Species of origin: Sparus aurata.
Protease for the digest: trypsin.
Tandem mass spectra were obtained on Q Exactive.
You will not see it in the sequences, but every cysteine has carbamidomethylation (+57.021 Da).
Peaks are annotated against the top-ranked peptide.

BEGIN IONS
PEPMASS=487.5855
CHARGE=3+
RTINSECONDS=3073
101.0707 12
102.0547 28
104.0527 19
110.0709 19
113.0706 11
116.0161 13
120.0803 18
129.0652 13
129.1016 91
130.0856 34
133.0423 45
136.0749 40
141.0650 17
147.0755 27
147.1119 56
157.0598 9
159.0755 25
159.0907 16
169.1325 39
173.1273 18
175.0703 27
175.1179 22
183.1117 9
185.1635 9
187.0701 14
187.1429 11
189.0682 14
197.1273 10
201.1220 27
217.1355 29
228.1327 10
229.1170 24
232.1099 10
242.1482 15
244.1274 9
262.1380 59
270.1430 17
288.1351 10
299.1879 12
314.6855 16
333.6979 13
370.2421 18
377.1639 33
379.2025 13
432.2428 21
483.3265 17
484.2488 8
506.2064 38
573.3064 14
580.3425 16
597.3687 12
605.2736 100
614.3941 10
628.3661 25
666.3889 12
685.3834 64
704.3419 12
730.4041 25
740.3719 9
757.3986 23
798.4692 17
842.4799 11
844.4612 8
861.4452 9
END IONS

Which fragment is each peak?
y1 +K (147.1119); y2 +D (262.1380); y3 +D (377.1639); y4 +E (506.2064); y5 +V (605.2736); y6 +V (704.3419); b3 +KLQ (370.2421); b4 +I (483.3265); b5 +N (597.3687); b5++ (299.1879); b6 +C (757.3986); b6++ (379.2025); y1-H2O (129.1016); y1-NH3 (130.0856); y2-H2O (244.1274); b5-NH3 (580.3425); b6-NH3 (740.3719); immonium Q (101.0707); immonium E (102.0547); immonium C(cam) (133.0423)

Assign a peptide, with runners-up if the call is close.
* KLQINCVVEDDK [0.99]

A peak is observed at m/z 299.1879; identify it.
m/z 299.1879 corresponds to b5++, i.e. the first 5 residues (KLQIN), charge 2+.

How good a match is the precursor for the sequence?
That is an error of +0.4 ppm, since the calculated m/z is 487.5853.

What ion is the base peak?
Peak m/z 605.2736 -> y5: the last 5 residues (VEDDK), charge 1+.